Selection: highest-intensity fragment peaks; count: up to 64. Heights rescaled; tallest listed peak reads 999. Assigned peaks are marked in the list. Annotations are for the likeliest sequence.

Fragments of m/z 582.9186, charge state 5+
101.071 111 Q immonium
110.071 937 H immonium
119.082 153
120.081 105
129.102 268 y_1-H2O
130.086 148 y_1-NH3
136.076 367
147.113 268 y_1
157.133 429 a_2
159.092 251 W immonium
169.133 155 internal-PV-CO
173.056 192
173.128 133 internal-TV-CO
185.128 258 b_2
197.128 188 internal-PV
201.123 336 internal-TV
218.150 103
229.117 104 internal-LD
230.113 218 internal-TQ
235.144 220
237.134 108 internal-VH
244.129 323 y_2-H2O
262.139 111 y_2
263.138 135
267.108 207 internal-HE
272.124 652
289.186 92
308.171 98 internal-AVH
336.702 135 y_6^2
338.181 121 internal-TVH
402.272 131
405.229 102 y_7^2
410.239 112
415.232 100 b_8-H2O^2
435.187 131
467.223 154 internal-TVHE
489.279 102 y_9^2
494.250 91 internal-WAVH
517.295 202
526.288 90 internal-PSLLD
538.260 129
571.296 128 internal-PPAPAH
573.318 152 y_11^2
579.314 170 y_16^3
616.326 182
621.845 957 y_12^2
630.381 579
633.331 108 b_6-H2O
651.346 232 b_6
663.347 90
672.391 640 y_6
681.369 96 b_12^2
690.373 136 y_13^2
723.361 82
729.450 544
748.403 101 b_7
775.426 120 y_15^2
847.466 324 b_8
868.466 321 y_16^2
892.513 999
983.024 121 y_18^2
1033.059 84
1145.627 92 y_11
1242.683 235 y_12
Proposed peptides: {"LATVHEPVVTQWAVHPPAPAHPSLLDK": "99%"}
Matched intensity: 64%
Backbone bonds with an ion: 15 of 26
Protein: IQ domain-containing protein N (IQCN, Q9H0B3)
Taxon: Homo sapiens
Observed mass: 2909.557 Da
Residues whose order the peaks leave open: L1-A2, T3-E6, T10-Q11, A13-V14, P17-A18, P19-A20, P22-L25

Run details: Taxon: Homo sapiens. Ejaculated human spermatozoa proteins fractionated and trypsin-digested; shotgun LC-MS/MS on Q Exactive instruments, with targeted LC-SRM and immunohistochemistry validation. Recorded for this sample: material: ejaculated spermatozoa. For digestion, trypsin was used. The fragments were produced by HCD.